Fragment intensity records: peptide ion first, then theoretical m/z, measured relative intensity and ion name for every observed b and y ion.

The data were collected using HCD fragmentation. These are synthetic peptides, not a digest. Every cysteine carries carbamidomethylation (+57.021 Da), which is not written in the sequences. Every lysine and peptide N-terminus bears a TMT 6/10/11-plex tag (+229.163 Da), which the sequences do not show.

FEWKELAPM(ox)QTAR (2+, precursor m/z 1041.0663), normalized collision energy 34
175.119 <10000> y1
246.156 <2988> y2
347.204 <1840> y3
377.239 <7241> b1
475.262 <2874> y4
506.281 <9883> b2
646.376 <2299> b6++
681.895 <5630> b7++
692.361 <3333> b3
695.390 <920> y10++
719.350 <3794> y6
730.421 <690> b8++
788.429 <2759> y11++
790.388 <2184> y7
852.951 <1724> y12++
903.472 <2759> y8
918.492 <920> b11++
954.010 <1265> b12++
1049.618 <3909> b4
1178.661 <6553> b5
1291.745 <5288> b6
1362.782 <7358> b7

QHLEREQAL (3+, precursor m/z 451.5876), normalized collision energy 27
132.102 <6299> y1
203.139 <2200> y2
248.147 <5098> b2++
304.690 <1801> b3++
331.198 <100> y3
358.229 <3101> b1
369.211 <1000> b4++
429.738 <500> y7++
447.261 <900> b5++
495.288 <8398> b2
511.783 <2000> b6++
575.812 <10000> b7++
608.372 <100> b3
611.331 <7202> b8++
616.341 <1100> y5
737.414 <200> b4
745.384 <3899> y6
858.468 <1899> y7

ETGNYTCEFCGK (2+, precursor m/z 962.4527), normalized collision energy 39
359.213 <10000> b1
376.276 <3701> y1
433.297 <7202> y2
460.260 <3501> b2
517.282 <2900> b3
593.328 <6201> y3
631.325 <6499> b4
740.396 <5000> y4
794.388 <3401> b5
869.439 <1700> y5
895.436 <2000> b6
1029.469 <1899> y6
1055.467 <1100> b7
1130.517 <2000> y7
1184.509 <1899> b8
1293.581 <600> y8
1331.578 <500> b9
1464.645 <300> y10
1548.630 <400> b11
1565.693 <300> y11

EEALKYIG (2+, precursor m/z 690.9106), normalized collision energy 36
359.213 <3701> b1
488.255 <5698> b2
515.321 <9502> b5++
559.292 <6499> b3
596.853 <10000> b6++
653.395 <6201> b7++
672.377 <6099> b4
709.445 <4299> y4
822.529 <2000> y5
893.566 <3201> y6
1022.608 <3601> y7
1029.635 <400> b5

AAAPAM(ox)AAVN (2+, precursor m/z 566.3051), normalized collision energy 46
133.061 <1100> y1
232.129 <300> y2
301.207 <500> b1
372.244 <1300> b2
443.282 <7002> b3
540.334 <300> b4
611.371 <10000> b5
758.407 <500> b6
829.444 <200> b7

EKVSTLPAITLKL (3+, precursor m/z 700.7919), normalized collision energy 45
358.739 <3701> b2++
359.213 <2800> b1
408.273 <3899> b3++
451.789 <10000> b4++
489.360 <7598> y2
502.313 <8901> b5++
558.855 <4900> b6++
602.444 <2800> y3
607.381 <700> b7++
642.900 <1500> b8++
699.442 <200> b9++
703.492 <4299> y4
716.471 <2000> b2
815.539 <1200> b3
816.576 <1400> y5
871.581 <500> y12++
887.613 <900> y6
902.571 <1600> b4
984.665 <1600> y7
1003.619 <1600> b5
1116.703 <900> b6
1284.793 <200> b8
1285.829 <200> y10

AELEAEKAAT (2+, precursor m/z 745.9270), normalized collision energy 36
301.207 <4099> b1
430.250 <7202> b2
543.334 <3101> b3
615.361 <7002> b7++
619.398 <2700> y4
650.879 <7100> b8++
672.377 <10000> b4
686.398 <5801> b9++
743.414 <4199> b5
748.440 <2000> y5
819.477 <4700> y6
872.456 <6201> b6
948.520 <2400> y7
1061.604 <2700> y8
1190.647 <3101> y9

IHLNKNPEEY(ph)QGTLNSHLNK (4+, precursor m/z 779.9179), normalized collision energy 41
343.254 <3701> b1
370.734 <1899> y4++
376.276 <4700> y1
393.585 <1200> b6+++
468.950 <400> b8+++
480.313 <3201> b2
490.319 <10000> y2
511.965 <1400> b9+++
527.814 <400> y7++
532.853 <1801> b5++
589.874 <5098> b6++
592.974 <800> b10+++
593.397 <1100> b3
603.403 <7998> y3
635.661 <600> b11+++
638.401 <400> b7++
702.922 <1801> b8++
707.440 <800> b4
740.462 <1700> y4
767.443 <2300> b9++
827.494 <1700> y5
888.958 <1100> b10++
941.537 <1500> y6
952.987 <1000> b11++
1054.621 <500> y7
1178.741 <900> b6

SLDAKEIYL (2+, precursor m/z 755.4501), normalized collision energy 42
295.165 <500> y2
317.202 <3999> b1
430.286 <1801> b2
487.308 <2400> b5++
545.313 <10000> b3
551.829 <8599> b6++
608.371 <1500> b7++
616.350 <1899> b4
689.903 <500> b8++
894.550 <400> y5
965.587 <900> y6
973.608 <100> b5
1080.614 <400> y7
1102.651 <200> b6
1193.698 <400> y8

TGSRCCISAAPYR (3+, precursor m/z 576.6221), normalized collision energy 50
175.119 <10000> y1
316.190 <400> b4++
331.218 <800> b1
338.182 <400> y2
388.239 <1200> b2
396.205 <400> b5++
435.235 <1400> y3
475.271 <1600> b3
476.221 <1300> b6++
506.272 <600> y4
532.763 <400> b7++
576.279 <1899> b8++
577.309 <900> y5
611.797 <700> b9++
631.372 <400> b4
664.341 <2300> y6
777.425 <600> y7
937.456 <600> y8
951.434 <300> b6
1097.487 <300> y9

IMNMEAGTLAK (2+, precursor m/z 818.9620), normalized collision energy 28
343.254 <10000> b1
376.276 <7202> y1
447.313 <5298> y2
474.295 <4600> b2
560.397 <1899> y3
588.338 <4099> b3
661.445 <2100> y4
718.466 <5400> y5
789.503 <6602> y6
848.421 <6499> b5
918.546 <3501> y7
919.458 <2400> b6
976.479 <1200> b7
1049.586 <2500> y8
1077.527 <2500> b8
1163.629 <4099> y9
1190.611 <2200> b9
1261.648 <2400> b10
1294.670 <5898> y10